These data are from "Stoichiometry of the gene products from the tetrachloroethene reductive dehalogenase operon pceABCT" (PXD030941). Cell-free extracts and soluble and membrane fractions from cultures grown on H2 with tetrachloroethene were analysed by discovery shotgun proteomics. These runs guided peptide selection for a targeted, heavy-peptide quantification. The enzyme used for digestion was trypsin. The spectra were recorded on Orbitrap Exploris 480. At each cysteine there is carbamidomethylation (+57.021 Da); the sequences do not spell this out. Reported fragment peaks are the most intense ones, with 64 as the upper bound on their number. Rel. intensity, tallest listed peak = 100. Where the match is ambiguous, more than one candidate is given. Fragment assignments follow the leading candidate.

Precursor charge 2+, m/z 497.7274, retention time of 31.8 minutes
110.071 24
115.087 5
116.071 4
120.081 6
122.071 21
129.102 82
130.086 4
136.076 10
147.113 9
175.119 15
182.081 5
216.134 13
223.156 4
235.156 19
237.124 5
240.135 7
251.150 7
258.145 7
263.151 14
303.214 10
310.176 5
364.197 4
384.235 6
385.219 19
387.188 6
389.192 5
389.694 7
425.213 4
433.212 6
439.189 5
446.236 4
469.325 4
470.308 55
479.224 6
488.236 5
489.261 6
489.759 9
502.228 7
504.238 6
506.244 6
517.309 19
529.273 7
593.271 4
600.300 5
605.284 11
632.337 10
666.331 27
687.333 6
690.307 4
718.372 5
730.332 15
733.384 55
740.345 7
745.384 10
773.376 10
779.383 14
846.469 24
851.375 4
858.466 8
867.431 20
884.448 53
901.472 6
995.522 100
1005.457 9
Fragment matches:
y1: 175.119
y4: 446.236
y5: 593.271
y6: 730.332
y5-CH4SO: 529.273
y6-CH4SO: 666.331
a2: 237.124
imm. H: 110.071
imm. Y: 136.076
Candidate: TYHM[Oxidation]DVGR
Match probability: 90%
Next best: -
Formula: C41H63N13O14S; Error: +6.5 ppm; Matched intensity: 13%; Bond coverage: 4 of 7; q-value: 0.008; Residues the ladder does not order: T1-Y2, D5-G7